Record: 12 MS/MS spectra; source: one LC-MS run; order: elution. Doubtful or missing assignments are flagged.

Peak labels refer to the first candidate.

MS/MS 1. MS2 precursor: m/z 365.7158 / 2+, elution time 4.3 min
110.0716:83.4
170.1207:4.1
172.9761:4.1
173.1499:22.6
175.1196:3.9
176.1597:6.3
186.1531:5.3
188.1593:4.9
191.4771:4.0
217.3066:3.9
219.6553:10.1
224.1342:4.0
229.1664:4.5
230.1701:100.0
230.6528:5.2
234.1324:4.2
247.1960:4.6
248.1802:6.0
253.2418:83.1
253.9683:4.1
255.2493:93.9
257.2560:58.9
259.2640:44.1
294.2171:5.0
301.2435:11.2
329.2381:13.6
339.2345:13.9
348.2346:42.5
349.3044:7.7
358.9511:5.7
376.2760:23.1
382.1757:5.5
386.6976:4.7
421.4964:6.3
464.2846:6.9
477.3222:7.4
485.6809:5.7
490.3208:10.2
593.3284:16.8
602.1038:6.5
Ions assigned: nothing assigned
Leading candidate: not identified
Measured neutral mass: 729.417 Da

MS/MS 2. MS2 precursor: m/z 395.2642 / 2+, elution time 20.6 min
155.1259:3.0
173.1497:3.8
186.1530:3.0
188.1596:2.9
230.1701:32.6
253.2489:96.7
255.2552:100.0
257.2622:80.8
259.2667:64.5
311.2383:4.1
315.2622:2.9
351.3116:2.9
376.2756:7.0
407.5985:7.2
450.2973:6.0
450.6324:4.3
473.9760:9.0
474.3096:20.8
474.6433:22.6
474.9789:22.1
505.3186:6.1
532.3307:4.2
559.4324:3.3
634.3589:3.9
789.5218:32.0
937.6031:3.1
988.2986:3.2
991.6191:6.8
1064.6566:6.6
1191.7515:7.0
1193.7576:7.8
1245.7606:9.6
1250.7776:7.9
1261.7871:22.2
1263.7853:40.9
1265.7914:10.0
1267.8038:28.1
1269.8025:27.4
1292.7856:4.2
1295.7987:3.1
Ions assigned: nothing assigned
Leading candidate: none found
Measured neutral mass: 788.514 Da

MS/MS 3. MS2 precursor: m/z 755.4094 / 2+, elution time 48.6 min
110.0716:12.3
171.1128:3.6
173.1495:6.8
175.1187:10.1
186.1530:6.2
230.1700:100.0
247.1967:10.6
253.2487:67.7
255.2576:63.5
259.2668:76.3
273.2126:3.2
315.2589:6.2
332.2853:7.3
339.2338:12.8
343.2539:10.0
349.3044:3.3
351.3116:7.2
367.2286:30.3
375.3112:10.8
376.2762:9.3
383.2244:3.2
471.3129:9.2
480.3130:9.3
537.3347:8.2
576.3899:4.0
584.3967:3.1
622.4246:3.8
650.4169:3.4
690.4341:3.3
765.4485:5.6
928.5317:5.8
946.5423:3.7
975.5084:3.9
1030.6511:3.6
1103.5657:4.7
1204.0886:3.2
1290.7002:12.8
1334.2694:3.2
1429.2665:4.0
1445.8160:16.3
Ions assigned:
| m/z | ion |
|---|---|
| 175.1187 | y(1) +R |
| 343.2539 | b(1) +[TMT6plex]-L |
| 471.3129 | b(2) +Q |
| 584.3967 | b(3) +L |
| 946.5423 | b(7) |
| 975.5084 | y(9)-CH4SO |
| 1103.5657 | y(10)-CH4SO |
| 928.5317 | b(7)-H2O |
| 315.2589 | a(1) |
| 230.1700 | whole tag |
Leading candidate: [TMT6plex]-LQLSTSSLM[Oxidation]ER
Estimated probability: 0.65
Measured neutral mass: 1508.804 Da

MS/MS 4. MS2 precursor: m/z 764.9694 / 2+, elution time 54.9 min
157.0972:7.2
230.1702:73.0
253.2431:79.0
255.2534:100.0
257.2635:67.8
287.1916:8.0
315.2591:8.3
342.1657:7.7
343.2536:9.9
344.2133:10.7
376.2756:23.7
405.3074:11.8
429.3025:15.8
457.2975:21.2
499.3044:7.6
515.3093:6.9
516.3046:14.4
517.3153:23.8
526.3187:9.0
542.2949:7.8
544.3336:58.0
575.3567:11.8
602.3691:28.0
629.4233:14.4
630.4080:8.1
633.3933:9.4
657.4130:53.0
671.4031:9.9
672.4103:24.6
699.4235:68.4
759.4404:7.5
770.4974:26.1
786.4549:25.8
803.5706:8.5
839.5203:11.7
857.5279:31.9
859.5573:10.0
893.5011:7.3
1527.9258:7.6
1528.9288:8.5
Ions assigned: nothing assigned
Leading candidate: no peptide assigned
Measured neutral mass: 1527.924 Da

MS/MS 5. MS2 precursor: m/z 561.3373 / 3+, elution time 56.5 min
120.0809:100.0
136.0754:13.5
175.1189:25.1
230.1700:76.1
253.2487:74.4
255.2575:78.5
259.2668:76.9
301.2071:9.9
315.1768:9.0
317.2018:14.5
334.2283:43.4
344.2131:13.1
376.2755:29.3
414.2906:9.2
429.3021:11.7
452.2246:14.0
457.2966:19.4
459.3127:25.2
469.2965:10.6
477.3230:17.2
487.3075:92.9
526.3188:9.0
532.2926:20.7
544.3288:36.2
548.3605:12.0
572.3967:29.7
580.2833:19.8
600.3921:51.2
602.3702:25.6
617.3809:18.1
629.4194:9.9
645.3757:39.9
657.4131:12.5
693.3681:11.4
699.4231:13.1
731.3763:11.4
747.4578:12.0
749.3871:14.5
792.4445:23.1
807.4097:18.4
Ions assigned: nothing assigned
Leading candidate: no reliable match
Measured neutral mass: 1680.990 Da

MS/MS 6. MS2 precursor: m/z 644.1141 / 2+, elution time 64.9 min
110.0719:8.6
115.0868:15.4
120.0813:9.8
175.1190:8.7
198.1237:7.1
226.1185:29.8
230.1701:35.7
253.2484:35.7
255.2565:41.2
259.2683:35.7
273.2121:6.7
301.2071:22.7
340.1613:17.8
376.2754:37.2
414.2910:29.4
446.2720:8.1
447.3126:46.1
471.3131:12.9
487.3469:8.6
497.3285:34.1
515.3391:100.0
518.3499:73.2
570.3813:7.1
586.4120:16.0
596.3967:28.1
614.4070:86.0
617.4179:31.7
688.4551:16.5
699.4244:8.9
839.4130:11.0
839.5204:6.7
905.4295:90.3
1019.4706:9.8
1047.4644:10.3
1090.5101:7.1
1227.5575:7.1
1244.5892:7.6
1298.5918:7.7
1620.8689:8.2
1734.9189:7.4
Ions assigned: nothing assigned
Leading candidate: unidentified
Measured neutral mass: 1286.214 Da

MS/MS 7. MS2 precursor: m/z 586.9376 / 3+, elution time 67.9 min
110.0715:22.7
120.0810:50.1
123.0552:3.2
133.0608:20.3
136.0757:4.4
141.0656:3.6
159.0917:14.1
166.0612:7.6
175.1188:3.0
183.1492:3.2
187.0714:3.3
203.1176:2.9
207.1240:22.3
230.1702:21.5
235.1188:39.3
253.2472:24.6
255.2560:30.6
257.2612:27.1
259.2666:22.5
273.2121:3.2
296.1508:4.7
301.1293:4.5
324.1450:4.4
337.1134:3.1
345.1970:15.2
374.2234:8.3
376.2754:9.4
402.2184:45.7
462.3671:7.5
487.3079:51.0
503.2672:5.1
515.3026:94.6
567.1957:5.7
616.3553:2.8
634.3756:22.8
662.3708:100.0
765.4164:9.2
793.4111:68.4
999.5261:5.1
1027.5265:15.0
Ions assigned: nothing assigned
Leading candidate: no confident match
Measured neutral mass: 1757.791 Da

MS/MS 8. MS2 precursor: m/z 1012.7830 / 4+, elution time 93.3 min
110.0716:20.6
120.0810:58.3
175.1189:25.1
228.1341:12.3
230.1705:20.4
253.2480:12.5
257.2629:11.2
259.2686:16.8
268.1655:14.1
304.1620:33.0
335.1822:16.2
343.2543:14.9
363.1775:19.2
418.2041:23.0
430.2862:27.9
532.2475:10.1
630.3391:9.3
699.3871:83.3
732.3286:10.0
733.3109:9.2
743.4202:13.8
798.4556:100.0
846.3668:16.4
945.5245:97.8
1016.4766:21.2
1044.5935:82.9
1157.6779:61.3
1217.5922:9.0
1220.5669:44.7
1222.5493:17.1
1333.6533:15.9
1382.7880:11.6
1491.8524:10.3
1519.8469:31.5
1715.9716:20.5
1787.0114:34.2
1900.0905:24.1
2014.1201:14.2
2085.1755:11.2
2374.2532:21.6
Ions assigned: nothing assigned
Leading candidate: no confident match
Measured neutral mass: 4047.103 Da

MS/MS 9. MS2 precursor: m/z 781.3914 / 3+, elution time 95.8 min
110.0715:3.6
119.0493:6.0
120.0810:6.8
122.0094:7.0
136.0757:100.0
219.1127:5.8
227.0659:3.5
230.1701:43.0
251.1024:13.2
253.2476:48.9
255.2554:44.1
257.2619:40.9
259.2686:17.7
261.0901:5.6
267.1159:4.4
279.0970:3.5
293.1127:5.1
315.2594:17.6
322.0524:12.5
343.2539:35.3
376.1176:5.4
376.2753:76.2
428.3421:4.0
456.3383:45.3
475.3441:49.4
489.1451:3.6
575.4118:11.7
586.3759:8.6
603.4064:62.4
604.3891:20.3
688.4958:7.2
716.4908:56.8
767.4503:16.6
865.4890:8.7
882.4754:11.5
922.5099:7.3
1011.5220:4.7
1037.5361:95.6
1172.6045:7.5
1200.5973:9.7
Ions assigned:
| m/z | ion |
|---|---|
| 376.2753 | y(1) +K[+229.1629] |
| 475.3441 | y(2) +V |
| 604.3891 | y(3) +E |
| 767.4503 | y(4) +Y |
| 882.4754 | y(5) +D |
| 1011.5220 | y(6) +E |
| 343.2539 | b(1) +[+229.1629]-I |
| 456.3383 | b(2) +L |
| 603.4064 | b(3) +F |
| 716.4908 | b(4) +I |
| 865.4890 | b(5) +C[+45.9877] |
| 922.5099 | b(6) +G |
| 1037.5361 | b(7) +D |
| 1200.5973 | b(8) +Y |
| 586.3759 | y(3)-H2O |
| 315.2594 | a(1) |
| 428.3421 | a(2) |
| 575.4118 | a(3) |
| 688.4958 | a(4) |
| 1172.6045 | a(8) |
| 251.1024 | internal-DY-CO |
| 261.0901 | internal-ME |
| 279.0970 | internal-DY |
| 293.1127 | internal-YE |
| 322.0524 | internal-C[+45.9877]GD |
| 376.1176 | internal-MED |
| 120.0810 | immonium F |
| 136.0757 | immonium Y |
| 230.1701 | whole tag |
Leading candidate: [+229.1629]-ILFIC[+45.9877]GDYMEDYEVK[+229.1629]
Estimated probability: 0.90
Measured neutral mass: 2341.152 Da

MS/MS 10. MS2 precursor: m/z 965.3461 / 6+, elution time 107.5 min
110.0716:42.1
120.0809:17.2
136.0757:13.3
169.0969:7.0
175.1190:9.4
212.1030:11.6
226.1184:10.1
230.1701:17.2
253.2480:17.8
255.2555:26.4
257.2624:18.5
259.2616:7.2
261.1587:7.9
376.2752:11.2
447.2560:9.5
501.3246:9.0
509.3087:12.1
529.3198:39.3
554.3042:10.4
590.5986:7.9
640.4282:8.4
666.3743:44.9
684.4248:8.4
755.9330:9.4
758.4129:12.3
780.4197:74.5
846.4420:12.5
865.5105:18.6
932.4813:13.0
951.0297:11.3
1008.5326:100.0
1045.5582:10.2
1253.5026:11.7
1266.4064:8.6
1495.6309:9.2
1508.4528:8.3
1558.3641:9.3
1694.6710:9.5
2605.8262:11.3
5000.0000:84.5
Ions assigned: nothing assigned
Leading candidate: no reliable match
Measured neutral mass: 5786.033 Da

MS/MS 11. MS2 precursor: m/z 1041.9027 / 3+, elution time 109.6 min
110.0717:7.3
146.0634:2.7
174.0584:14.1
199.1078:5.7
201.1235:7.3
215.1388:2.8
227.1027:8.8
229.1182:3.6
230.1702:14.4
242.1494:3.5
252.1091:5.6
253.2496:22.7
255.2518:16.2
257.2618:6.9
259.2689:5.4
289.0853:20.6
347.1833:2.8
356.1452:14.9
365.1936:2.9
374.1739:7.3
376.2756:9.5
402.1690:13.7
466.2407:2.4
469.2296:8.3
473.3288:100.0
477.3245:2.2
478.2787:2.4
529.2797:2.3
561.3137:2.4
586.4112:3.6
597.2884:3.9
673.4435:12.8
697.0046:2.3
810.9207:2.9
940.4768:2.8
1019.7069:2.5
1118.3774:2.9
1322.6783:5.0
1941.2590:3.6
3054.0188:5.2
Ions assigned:
| m/z | ion |
|---|---|
| 376.2756 | y(1) +K[TMT6plex] |
| 473.3288 | y(2) +P |
| 586.4112 | y(3) +I |
| 673.4435 | y(4) +S |
| 174.0584 | b(1) +[Acetyl]-M |
| 289.0853 | b(2) +D |
| 402.1690 | b(3) +L |
| 146.0634 | a(1) |
| 374.1739 | a(3) |
| 199.1078 | internal-PE-CO |
| 201.1235 | internal-SI |
| 215.1388 | internal-LT |
| 227.1027 | internal-PE |
| 229.1182 | internal-DL |
| 242.1494 | internal-LQ |
| 252.1091 | internal-HN |
| 356.1452 | internal-PEE |
| 365.1936 | internal-IHN |
| 466.2407 | internal-TIHN |
| 469.2296 | internal-PEEL |
| 478.2787 | internal-IHNI |
| 597.2884 | internal-PEELQ |
| 110.0717 | immonium H |
| 230.1702 | whole tag |
Leading candidate: [Acetyl]-MDLAPEELQFLTIHNILTESISIPK[TMT6plex]
Estimated probability: 0.90
Measured neutral mass: 3122.686 Da | Order not shown by the fragments: A4-I21

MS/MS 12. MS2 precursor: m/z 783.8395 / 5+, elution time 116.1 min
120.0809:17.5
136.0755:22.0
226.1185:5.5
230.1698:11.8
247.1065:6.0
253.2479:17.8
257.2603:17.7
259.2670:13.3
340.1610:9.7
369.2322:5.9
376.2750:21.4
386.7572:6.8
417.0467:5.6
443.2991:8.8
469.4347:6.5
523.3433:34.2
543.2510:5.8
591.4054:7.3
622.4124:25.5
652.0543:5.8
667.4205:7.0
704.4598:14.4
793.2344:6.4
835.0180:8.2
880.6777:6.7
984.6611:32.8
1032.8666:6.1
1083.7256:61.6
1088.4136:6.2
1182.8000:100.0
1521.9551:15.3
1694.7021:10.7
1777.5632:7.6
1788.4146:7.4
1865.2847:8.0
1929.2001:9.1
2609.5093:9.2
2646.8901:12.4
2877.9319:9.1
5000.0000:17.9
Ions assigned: nothing assigned
Leading candidate: unidentified
Measured neutral mass: 3914.161 Da

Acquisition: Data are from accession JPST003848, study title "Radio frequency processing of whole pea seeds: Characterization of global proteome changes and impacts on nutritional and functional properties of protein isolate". The biological material was derived from Lathyrus oleraceus subsp. oleraceus. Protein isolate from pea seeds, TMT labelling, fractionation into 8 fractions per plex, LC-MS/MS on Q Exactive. Conditions of this sample: material: seed protein isolate. Peptides were generated by digestion with trypsin. The experiment used Q Exactive as its mass spectrometer.